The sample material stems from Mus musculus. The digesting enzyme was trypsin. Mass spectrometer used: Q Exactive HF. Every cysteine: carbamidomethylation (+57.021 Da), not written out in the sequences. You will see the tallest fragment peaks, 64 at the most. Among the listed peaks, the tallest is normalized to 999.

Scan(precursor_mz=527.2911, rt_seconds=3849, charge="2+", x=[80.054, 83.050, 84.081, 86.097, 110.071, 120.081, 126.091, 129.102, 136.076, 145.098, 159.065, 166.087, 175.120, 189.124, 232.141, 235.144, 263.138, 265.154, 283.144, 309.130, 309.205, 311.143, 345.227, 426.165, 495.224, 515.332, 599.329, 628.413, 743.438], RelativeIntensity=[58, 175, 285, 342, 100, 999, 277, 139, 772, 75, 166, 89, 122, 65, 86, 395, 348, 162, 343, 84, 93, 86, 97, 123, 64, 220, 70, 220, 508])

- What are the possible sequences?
  FYDIK(ac)LGR 99%

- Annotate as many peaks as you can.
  {"immonium F": 120.081, "immonium Y": 136.076, "y6": 743.438, "a2": 283.144, "immonium L/I": 86.097, "immonium K(ac)-NH3": 126.091, "y4": 515.332, "y5": 628.413, "b3": 426.165, "y1": 175.120, "y3": 345.227, "b2": 311.143, "y2": 232.141}

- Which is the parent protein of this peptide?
  Apoptosis-inducing factor 1, mitochondrial (Aifm1, Q9Z0X1), residues 441 to 448 (shared; other genes: 1).

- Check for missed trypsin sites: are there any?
  The peptide contains none.

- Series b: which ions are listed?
  b2 and b3.

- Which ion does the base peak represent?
  Peak at m/z 120.081, assigned immonium F: the immonium ion of phenylalanine.